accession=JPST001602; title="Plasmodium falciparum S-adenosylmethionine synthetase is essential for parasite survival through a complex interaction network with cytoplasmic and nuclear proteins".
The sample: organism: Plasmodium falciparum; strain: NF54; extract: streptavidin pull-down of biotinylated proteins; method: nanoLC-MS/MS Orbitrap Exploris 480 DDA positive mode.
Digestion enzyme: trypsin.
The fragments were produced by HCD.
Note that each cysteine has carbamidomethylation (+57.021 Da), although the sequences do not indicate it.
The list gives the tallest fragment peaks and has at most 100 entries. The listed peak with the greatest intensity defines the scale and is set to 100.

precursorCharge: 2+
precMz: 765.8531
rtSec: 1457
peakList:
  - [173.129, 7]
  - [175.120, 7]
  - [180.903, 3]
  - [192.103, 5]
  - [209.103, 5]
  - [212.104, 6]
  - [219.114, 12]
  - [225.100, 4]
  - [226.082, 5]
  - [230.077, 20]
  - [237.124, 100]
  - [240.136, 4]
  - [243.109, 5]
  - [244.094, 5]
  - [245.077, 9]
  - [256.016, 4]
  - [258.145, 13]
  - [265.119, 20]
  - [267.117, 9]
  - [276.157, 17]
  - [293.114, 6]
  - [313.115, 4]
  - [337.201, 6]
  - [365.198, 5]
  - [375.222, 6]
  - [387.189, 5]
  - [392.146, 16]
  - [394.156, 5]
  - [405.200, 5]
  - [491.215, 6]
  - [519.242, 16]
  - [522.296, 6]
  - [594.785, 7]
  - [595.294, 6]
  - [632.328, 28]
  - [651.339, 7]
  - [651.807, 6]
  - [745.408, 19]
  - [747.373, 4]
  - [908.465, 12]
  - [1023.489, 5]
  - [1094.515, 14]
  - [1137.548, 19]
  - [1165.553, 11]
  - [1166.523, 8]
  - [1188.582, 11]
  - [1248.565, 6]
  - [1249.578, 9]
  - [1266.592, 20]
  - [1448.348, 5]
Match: TYENDYILNEEK 99%
Modifications: none | Elemental formula: C67H99N15O26 | Calculated mass: 1529.6886 Da | Error: +2.0 ppm | Intensity explained: 55% | Bonds covered: 7 of 11 | Measured neutral mass: 1529.692 Da | Order not fixed by the main ion series: T1-Y2, N4-Y6, E11-K12
Interpreted peaks:
  276.157 y2+
  405.200 y3+
  519.242 y4+
  632.328 y5+
  745.408 y6+
  1137.548 y9+
  1266.592 y10+
  265.119 b2+
  258.145 y2-H2O+
  387.189 y3-H2O+
  237.124 a2+
  226.082 int(EN-H2O)
  230.077 int(ND)
  244.094 int(EN)
  293.114 int(YE)